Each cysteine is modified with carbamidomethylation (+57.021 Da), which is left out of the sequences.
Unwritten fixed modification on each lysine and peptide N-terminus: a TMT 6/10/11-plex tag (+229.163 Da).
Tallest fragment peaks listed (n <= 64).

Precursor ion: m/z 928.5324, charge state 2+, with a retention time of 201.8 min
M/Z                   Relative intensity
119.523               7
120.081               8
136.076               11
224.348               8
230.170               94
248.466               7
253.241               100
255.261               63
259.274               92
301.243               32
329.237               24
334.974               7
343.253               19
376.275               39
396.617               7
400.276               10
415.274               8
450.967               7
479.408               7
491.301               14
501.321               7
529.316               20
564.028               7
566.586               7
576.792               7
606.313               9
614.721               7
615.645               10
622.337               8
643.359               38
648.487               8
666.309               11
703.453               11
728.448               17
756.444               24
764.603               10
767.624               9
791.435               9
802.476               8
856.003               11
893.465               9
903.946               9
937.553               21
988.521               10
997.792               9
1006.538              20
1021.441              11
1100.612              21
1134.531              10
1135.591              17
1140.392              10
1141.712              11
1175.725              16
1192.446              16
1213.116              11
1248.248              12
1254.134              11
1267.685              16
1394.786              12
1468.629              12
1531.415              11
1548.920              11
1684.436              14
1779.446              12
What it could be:
  VAENLYSFLVDK (99%)
Chemical formula: C81[13C]8H140N16[15N]2O24
Monoisotopic mass: 1855.0497 Da
Share of listed intensity explained: 39%
Bonds covered: 10 of 11
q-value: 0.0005
Protein: Uncharacterized protein (MGAL_10B029697, A0A8B6GZK4)
Protein's organism: Mytilus galloprovincialis
Precursor neutral mass: 1855.050 Da
Stretches of unproven order: L9-V10
What each peak is: imm. F = 120.081 | imm. Y = 136.076 | whole tag = 230.170 | a1 = 301.243 | b1 = 329.237 | y1 = 376.275 | b2 = 400.276 | y2 = 491.301 | a3 = 501.321 | b3 = 529.316 | b4 = 643.359 | y4 = 703.453 | a5 = 728.448 | b5 = 756.444 | y6 = 937.553 | b7-H2O = 988.521 | b7 = 1006.538 | y7 = 1100.612 | b8-H2O = 1135.591

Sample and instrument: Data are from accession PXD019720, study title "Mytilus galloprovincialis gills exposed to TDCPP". The sample analysed here came from Mytilus galloprovincialis. Experimental condition: run type: fraction series; material: gills; mixed conditions: control, solvent control (acetone) and TDCPP 10 µg/L at 7 and 28 days; extract: high pH reversed-phase peptide fraction; fraction: fraction 6. Peptides were produced with trypsin as the protease. MS instrument: LTQ Orbitrap Elite.